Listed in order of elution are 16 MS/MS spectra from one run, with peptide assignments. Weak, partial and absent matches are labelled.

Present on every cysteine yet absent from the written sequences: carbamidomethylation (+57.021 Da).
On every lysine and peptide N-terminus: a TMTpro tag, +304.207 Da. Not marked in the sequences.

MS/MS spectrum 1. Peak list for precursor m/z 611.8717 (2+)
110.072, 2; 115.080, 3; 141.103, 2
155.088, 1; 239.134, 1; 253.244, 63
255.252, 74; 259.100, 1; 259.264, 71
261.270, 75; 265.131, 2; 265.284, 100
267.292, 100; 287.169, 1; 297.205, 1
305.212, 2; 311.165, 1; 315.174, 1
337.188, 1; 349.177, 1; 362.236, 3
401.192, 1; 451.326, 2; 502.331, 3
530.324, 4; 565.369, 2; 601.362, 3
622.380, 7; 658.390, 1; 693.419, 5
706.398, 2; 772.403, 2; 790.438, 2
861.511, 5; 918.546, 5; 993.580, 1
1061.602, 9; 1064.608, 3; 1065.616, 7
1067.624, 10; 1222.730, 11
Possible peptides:
* GPAAGNK (75%)
Labelled peaks:
* 305.212 = whole tag
* 362.236 = b(1)
* 451.326 = y(1)
* 502.331 = a(3)
* 530.324 = b(3)
* 565.369 = y(2)
* 601.362 = b(4)
* 622.380 = y(3)
* 658.390 = b(5)
* 693.419 = y(4)
* 861.511 = y(6)

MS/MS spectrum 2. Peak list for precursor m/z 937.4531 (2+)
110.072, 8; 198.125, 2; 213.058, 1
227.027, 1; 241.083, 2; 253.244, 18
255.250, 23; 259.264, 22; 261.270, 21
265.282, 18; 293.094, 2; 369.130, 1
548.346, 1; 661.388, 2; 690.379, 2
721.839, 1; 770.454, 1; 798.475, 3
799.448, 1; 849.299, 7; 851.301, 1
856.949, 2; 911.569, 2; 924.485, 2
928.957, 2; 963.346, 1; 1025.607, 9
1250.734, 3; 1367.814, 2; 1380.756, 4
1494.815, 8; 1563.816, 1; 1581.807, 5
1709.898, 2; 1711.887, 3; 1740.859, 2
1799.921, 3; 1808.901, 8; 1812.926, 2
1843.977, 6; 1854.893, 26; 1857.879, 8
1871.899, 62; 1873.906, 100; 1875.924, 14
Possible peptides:
* GVSIHLNPQEDSCN (90%)
Chemical formula: C71[13C]7H125N21[15N]2O28S
Mass error: -2.4 ppm
Bonds covered: 8 of 13
Protein: Complement component receptor 1-like protein (Cr1l, A0A9J7G080)
Termini: one end was not made by the enzyme
Order not shown by the fragments: G1-S3, I4-H5, P8-Q9, C13-N14
Labelled peaks:
* 110.072 = imm H
* 293.094 = y(2)
* 548.346 = b(3)
* 690.379 = b(10) 2+
* 798.475 = b(5)
* 849.299 = y(7)
* 911.569 = b(6)
* 928.957 = p-NH3 2+
* 963.346 = y(8)
* 1025.607 = b(7)
* 1250.734 = b(9)
* 1494.815 = b(11)
* 1563.816 = b(12)-H2O
* 1581.807 = b(12)
* 1873.906 = p

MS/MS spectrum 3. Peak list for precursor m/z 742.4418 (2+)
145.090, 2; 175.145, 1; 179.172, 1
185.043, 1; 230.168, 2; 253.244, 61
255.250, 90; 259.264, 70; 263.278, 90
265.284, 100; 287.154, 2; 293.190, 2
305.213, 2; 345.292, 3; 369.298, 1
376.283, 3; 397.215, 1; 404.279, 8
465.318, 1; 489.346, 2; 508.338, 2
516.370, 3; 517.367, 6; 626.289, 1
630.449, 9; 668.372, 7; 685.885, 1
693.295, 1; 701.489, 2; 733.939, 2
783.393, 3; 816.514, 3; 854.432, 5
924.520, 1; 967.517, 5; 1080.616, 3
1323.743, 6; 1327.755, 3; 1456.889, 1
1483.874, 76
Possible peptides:
* VIIADCGK (90%)
Chemical formula: C53[13C]14H116N12[15N]4O18S
Mass error: -2.3 ppm
Bonds covered: 6 of 7
Protein: Peptidyl-prolyl cis-trans isomerase (Ppib, G3H533)
Termini: one end was not made by the enzyme
Order not shown by the fragments: G7-K8
Labelled peaks:
* 305.213 = whole tag
* 376.283 = a(1)
* 404.279 = b(1)
* 508.338 = y(2)
* 517.367 = b(2)
* 630.449 = b(3)
* 668.372 = y(3)
* 701.489 = b(4)
* 733.939 = p-NH3 2+
* 783.393 = y(4)
* 816.514 = b(5)
* 854.432 = y(5)
* 967.517 = y(6)
* 1080.616 = y(7)
* 1483.874 = p

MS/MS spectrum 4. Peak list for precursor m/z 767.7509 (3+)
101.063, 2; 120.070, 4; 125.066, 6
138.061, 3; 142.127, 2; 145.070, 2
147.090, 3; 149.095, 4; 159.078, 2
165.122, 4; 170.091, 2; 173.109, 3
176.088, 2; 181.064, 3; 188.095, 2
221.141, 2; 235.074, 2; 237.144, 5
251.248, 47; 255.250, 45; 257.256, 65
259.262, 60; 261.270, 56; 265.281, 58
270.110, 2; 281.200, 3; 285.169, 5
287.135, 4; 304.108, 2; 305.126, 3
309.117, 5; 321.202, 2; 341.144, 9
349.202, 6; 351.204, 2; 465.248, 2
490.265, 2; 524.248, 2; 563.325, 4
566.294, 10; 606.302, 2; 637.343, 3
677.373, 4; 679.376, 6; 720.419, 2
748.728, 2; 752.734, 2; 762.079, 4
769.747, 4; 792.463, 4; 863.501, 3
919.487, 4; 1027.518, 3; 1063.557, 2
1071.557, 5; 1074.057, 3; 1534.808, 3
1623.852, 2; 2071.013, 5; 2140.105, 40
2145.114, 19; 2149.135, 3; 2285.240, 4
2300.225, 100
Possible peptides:
* CTLLASAQSEAEKER (45%)
Labelled peaks:
* 287.135 = y(2)-NH3
* 465.248 = b(1)
* 566.294 = b(2)
* 679.376 = b(3)
* 762.079 = p-NH3 3+
* 792.463 = b(4)
* 863.501 = b(5)

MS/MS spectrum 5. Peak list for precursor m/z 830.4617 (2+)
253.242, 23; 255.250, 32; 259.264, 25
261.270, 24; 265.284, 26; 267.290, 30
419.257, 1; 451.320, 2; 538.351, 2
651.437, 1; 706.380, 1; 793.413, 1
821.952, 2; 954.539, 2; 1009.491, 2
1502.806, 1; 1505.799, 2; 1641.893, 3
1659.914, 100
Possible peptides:
* NTWSSELSK (90%)
Chemical formula: C61[13C]14H120N14[15N]4O23
Mass error: -2.2 ppm
Bonds covered: 6 of 8
Termini: one end was not made by the enzyme
Order not shown by the fragments: T2-W3, S5-E6
Labelled peaks:
* 419.257 = b(1)
* 451.320 = y(1)
* 538.351 = y(2)
* 651.437 = y(3)
* 706.380 = b(3)
* 793.413 = b(4)
* 821.952 = p-NH3 2+
* 954.539 = y(6)
* 1009.491 = b(6)
* 1659.914 = p

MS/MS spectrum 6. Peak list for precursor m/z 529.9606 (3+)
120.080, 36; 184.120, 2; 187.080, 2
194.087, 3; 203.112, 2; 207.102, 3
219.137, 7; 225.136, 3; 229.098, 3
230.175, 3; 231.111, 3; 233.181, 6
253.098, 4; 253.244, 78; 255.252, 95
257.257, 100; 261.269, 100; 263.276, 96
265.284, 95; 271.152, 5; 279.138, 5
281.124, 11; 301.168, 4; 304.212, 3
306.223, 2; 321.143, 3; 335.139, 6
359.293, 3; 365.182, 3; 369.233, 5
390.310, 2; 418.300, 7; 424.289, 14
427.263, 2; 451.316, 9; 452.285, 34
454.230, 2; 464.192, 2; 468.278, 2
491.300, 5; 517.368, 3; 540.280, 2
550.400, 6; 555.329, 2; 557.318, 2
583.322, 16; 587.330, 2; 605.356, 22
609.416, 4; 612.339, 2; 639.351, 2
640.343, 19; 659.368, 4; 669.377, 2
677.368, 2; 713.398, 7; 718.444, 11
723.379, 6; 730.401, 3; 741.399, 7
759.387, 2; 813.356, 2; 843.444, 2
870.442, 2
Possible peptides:
* FMGTELN[Ammonia-loss]GK (75%)
Labelled peaks:
* 120.080 = imm F
* 424.289 = a(1)
* 451.316 = y(1)
* 452.285 = b(1)
* 555.329 = a(2)
* 583.322 = b(2)
* 605.356 = y(3)
* 612.339 = a(3)
* 640.343 = b(3)
* 713.398 = a(4)
* 718.444 = y(4)
* 723.379 = b(4)-H2O
* 741.399 = b(4)
* 870.442 = b(5)

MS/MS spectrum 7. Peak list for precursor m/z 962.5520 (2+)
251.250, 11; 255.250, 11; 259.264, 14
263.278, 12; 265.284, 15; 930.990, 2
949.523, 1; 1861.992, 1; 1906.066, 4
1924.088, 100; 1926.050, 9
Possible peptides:
* EEASINLNAINK (60%)
Labelled peaks:
* 1924.088 = p

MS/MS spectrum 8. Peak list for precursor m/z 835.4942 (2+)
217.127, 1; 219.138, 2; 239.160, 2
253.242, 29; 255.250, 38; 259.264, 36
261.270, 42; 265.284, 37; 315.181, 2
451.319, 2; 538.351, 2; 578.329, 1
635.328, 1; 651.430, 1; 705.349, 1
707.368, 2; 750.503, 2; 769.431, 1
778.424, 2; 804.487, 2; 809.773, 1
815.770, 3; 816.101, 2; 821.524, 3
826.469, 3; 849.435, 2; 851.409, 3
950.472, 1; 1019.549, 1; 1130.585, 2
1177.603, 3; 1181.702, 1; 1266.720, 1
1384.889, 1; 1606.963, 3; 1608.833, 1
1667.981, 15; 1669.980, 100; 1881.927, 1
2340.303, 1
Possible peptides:
* CLEAAAVLSK (90%)
Chemical formula: C61[13C]14H130N14[15N]4O21S
Mass error: +0.5 ppm
Bonds covered: 7 of 9
Protein: Pyruvate dehydrogenase E1 component subunit beta (Pdhb, A0A8C2M8Y5)
Termini: one end was not made by the enzyme
Order not shown by the fragments: C1-L2
Labelled peaks:
* 451.319 = y(1)
* 538.351 = y(2)
* 578.329 = b(2)
* 651.430 = y(3)
* 707.368 = b(3)
* 750.503 = y(4)
* 849.435 = b(5)
* 1019.549 = b(7)
* 1669.980 = p

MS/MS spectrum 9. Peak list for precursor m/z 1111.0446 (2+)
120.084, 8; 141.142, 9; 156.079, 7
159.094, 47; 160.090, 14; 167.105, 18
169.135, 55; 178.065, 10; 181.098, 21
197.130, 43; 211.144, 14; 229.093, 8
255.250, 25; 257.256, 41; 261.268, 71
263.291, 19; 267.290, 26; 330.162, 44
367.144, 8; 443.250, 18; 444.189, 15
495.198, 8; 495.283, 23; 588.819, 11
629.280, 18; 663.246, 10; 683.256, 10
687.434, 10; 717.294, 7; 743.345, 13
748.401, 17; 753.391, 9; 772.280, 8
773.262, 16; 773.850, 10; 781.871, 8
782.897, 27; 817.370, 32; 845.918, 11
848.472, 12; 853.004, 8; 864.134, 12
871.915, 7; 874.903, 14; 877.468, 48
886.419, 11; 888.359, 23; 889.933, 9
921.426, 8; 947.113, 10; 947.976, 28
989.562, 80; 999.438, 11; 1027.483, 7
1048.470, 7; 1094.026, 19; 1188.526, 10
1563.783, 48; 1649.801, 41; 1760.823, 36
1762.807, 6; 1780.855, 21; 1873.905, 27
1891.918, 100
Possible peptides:
* GTSPTQIWCNNSQLPVD (60%)
Labelled peaks:
* 159.094 = imm W
* 330.162 = y(3)
* 443.250 = y(4)
* 886.419 = y(8)
* 989.562 = b(7)
* 1563.783 = b(11)
* 1760.823 = b(13)-H2O
* 1873.905 = b(14)-H2O
* 1891.918 = b(14)

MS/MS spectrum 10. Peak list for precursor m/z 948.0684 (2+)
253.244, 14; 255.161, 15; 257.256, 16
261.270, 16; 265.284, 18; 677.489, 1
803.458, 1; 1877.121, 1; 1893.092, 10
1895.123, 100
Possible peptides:
* ALEQGCALALLK (60%)
Labelled peaks:
* 677.489 = y(3)
* 803.458 = b(5)
* 1895.123 = p

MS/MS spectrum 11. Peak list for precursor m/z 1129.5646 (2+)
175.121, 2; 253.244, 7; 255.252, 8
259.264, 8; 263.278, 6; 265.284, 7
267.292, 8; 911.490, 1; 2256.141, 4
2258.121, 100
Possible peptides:
* CVSIFPDSGNFNVDNIR (60%)
Labelled peaks:
* 175.121 = y(1)
* 911.490 = b(5)
* 2258.121 = p

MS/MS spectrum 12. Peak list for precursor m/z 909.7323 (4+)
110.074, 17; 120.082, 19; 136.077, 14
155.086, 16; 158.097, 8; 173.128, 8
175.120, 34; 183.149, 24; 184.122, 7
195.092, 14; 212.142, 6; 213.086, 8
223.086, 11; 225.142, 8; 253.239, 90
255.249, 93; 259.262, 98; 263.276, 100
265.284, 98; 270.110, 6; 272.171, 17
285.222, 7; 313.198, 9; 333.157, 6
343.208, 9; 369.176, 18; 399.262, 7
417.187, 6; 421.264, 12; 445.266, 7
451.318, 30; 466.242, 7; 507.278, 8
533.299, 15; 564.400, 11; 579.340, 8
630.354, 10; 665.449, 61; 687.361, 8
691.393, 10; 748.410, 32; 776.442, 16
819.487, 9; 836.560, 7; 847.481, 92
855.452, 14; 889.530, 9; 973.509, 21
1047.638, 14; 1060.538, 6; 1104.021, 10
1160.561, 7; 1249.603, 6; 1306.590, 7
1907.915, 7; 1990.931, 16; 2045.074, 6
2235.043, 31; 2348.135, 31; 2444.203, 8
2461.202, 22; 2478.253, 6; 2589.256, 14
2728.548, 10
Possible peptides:
* NGGPGCSSLDGFLTEHGPFLIQPDGITLK (90%)
Chemical formula: C150[13C]14H257N37[15N]4O49S
Mass error: +1.4 ppm
Bonds covered: 13 of 28
Termini: one end was not made by the enzyme
Order not shown by the fragments: N1-G3, C6-D10, F12-G17, P18-F19, P23-I26
Labelled peaks:
* 110.074 = imm H
* 120.082 = imm F
* 270.110 = int. PDG
* 451.318 = y(1)
* 533.299 = b(3)
* 564.400 = y(2)
* 579.340 = y(8)-H2O 2+
* 630.354 = b(4)
* 665.449 = y(3)
* 687.361 = b(5)
* 1047.638 = y(7)
* 1249.603 = b(10)
* 1306.590 = b(11)
* 1990.931 = b(17)
* 2235.043 = b(19)
* 2348.135 = b(20)
* 2444.203 = b(21)-NH3
* 2461.202 = b(21)
* 2589.256 = b(22)

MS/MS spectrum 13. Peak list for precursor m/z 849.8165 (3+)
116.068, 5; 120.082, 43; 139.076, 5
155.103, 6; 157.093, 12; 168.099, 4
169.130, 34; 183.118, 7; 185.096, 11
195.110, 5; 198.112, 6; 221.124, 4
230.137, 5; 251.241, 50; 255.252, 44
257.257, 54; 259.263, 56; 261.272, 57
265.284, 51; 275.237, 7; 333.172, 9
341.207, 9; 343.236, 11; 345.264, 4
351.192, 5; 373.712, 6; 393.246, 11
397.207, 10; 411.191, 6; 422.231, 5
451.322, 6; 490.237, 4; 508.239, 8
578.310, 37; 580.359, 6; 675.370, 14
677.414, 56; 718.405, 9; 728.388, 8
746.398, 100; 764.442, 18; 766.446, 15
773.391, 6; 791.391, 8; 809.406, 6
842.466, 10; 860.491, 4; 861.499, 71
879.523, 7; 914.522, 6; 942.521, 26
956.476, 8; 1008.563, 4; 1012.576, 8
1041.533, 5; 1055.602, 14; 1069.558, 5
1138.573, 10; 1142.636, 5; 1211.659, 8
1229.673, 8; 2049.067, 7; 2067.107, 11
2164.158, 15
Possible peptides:
* YAAGVLAQENLVGLLEPINTR picked at isotope +2 (45%)
Labelled peaks:
* 766.446 = b(5)
* 842.466 = y(7)
* 861.499 = b(6)-H2O
* 879.523 = b(6)
* 1012.576 = y(9)

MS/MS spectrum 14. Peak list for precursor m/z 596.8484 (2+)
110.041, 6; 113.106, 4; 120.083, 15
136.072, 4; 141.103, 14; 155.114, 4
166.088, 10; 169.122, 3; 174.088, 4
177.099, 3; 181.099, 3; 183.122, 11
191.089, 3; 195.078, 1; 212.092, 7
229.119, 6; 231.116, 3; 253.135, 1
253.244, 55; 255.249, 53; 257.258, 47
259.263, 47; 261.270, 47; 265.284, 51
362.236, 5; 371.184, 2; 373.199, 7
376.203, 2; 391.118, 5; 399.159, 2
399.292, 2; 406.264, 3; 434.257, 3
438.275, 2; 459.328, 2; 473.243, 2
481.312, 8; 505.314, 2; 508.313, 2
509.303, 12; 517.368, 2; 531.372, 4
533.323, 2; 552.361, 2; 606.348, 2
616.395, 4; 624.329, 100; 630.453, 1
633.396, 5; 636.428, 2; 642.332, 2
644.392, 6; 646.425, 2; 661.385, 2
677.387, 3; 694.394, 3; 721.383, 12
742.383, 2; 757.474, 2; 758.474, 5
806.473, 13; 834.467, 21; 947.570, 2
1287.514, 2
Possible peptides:
* GFDPLLNL (95%)
Chemical formula: C50[13C]7H90N10[15N]2O15
Mass error: -0.1 ppm
Bonds covered: 5 of 7
Protein: U6 snRNA-associated Sm-like protein LSm7 (Lsm7, G3HFB8)
Termini: one end was not made by the enzyme
Order not shown by the fragments: L6-L8
Labelled peaks:
* 120.083 = imm F
* 229.119 = y(2)-NH3
* 362.236 = b(1)
* 481.312 = a(2)
* 509.303 = b(2)
* 624.329 = b(3)
* 721.383 = b(4)
* 806.473 = a(5)
* 834.467 = b(5)

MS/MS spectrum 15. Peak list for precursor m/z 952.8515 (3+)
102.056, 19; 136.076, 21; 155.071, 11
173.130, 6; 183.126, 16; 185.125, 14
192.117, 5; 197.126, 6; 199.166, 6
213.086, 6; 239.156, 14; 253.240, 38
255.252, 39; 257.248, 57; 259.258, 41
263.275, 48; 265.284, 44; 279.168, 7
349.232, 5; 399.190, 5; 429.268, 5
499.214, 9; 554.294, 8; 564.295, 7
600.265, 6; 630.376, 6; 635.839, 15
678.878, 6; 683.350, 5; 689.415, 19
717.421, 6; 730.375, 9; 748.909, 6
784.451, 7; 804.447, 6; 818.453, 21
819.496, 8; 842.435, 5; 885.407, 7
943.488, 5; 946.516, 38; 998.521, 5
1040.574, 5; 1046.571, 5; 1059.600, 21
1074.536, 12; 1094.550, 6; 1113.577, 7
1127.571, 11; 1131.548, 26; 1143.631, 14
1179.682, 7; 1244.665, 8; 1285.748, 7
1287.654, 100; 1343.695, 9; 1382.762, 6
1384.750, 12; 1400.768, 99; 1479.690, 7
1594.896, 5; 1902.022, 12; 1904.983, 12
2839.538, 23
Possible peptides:
* IDGVEQLNNILVIGMTNRPDLID (90%)
Chemical formula: C118[13C]7H211N31[15N]2O40S
Mass error: -2.1 ppm
Bonds covered: 10 of 22
Protein: Vesicle-fusing ATPase (NSF, P18708)
Termini: one end was not made by the enzyme
Order not shown by the fragments: I1-V4, N8-I10, V12-I13, N17-D23
Labelled peaks:
* 102.056 = imm E
* 689.415 = b(4)
* 818.453 = b(5)
* 842.435 = y(7)
* 943.488 = y(8)
* 946.516 = b(6)
* 1059.600 = b(7)
* 1074.536 = y(9)
* 1131.548 = y(10)
* 1343.695 = y(12)
* 1382.762 = b(10)-H2O
* 1400.768 = b(10)
* 1594.896 = b(12)-H2O

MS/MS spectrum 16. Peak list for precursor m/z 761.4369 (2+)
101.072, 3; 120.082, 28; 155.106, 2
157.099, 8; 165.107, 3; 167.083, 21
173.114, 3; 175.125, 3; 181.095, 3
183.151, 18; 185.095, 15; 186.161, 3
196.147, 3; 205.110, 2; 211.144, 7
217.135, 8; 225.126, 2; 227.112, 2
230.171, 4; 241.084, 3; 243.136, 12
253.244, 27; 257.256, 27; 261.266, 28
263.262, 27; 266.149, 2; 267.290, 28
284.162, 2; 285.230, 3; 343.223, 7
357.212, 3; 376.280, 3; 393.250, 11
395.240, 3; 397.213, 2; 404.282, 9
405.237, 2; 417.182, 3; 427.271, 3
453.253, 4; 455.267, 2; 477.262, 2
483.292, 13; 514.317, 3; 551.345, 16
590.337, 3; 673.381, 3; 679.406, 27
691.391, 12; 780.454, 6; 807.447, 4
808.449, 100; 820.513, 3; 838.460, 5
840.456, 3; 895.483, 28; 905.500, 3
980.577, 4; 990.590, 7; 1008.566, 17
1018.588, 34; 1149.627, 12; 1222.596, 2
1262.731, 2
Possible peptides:
* VFQEPLMLQL (99%)
Chemical formula: C65[13C]7H117N13[15N]2O18S
Mass error: -0.3 ppm
Bonds covered: 7 of 9
Protein: Cathepsin L (LOC100768693, G3INC5)
Termini: one end was not made by the enzyme
Order not shown by the fragments: L8-L10
Labelled peaks:
* 101.072 = imm Q
* 120.082 = imm F
* 243.136 = y(2)-NH3
* 404.282 = b(1)
* 455.267 = int. PLML
* 551.345 = b(2)
* 679.406 = b(3)
* 780.454 = a(4)
* 808.449 = b(4)
* 905.500 = b(5)
* 990.590 = a(6)
* 1018.588 = b(6)
* 1149.627 = b(7)

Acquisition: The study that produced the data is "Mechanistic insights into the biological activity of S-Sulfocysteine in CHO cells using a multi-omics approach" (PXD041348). Source organism: Cricetulus griseus. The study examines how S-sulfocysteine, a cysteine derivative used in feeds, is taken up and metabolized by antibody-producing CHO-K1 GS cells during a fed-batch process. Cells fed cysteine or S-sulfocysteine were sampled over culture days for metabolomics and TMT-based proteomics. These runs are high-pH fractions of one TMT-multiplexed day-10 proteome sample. Experimental condition: run type: fraction series; strain: CHO-K1 GS; material: cells; extract: tryptic peptides, high pH reversed-phase fraction; fraction: fraction 3. The protease here was trypsin. Instrument of acquisition: timsTOF Pro.